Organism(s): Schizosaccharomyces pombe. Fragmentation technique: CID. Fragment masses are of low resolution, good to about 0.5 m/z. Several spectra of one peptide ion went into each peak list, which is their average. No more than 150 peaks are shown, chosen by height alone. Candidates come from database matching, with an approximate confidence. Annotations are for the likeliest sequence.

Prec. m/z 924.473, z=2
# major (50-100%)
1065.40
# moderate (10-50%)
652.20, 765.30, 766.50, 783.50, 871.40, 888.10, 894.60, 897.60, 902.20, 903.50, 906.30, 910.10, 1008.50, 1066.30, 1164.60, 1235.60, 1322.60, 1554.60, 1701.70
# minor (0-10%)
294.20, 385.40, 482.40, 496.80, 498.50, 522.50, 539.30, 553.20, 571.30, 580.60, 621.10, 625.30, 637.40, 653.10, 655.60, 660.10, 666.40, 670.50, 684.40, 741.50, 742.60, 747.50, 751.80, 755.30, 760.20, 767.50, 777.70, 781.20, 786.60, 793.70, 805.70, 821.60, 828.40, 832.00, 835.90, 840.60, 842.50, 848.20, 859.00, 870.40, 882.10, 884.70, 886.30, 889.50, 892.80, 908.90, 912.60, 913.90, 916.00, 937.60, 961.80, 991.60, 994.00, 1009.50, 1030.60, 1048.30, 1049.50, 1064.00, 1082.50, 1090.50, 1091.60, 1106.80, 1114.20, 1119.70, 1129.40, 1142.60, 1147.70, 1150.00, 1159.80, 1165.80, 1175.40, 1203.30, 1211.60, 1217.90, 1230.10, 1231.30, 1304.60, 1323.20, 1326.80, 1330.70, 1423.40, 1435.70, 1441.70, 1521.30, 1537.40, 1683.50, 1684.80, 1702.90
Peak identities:
y2	294.20
y4	522.50
y5	637.40
y7	894.60
y8	1008.50
y9	1065.40
y10	1164.60
y11	1235.60
y12	1322.60
y13	1435.70
b7	684.40
b8	783.50
b9	840.60
b11	1082.50
b12	1211.60
b13	1326.80
b14	1441.70
b15	1554.60
b16	1701.70
y12-H2O	1304.60
b7-H2O	666.40
b8-H2O	765.30
b10-NH3	937.60
b16-NH3	1684.80
a4	385.40
y8 isotope	1009.50
y9 isotope	1066.30
Call: AEVILSAVGNQEDDIFK
Confidence: very strong, 99%
Explained intensity: 45% | Bond coverage: 13 of 16 | Source protein: 5'-3' exoribonuclease 2 (dhp1, P40848) | Residues: 380-396 | Taxon: Schizosaccharomyces pombe | Order taken from the database: A1-I4